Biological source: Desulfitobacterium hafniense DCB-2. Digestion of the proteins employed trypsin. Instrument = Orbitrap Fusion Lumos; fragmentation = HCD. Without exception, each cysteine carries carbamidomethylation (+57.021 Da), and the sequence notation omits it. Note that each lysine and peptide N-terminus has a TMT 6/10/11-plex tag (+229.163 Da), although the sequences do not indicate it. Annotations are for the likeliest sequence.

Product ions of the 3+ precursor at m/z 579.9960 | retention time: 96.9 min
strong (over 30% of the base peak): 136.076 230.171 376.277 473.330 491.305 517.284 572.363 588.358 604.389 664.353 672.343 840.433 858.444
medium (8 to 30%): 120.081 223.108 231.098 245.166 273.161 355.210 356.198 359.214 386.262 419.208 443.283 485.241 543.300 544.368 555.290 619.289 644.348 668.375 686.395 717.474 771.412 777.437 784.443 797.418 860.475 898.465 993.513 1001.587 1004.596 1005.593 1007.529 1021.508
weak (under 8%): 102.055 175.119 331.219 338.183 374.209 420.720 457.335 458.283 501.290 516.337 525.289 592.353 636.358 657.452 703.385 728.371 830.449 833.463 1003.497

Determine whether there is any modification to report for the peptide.
Modifications to report: none.

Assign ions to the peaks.
ion	m/z
Imm-E	102.055
Imm-Y	136.076
tag ion	230.171
a1	331.219
b1	359.214
y1	376.277
y2	491.305
b3-H2O	525.289
b3	543.300
y3	604.389
a4	644.348
b4	672.343
y4	717.474
b5	771.412
a6	830.449
b6-H2O	840.433
b6	858.444
a7	993.513
b7-H2O	1003.497
b7	1021.508

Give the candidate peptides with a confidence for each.
EPSEVSYLLDK - 0.99

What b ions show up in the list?
b1, b3, b4, b5, b6 and b7.

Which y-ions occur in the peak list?
y1, y2, y3 and y4.

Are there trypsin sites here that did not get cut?
Missed cleavages: none.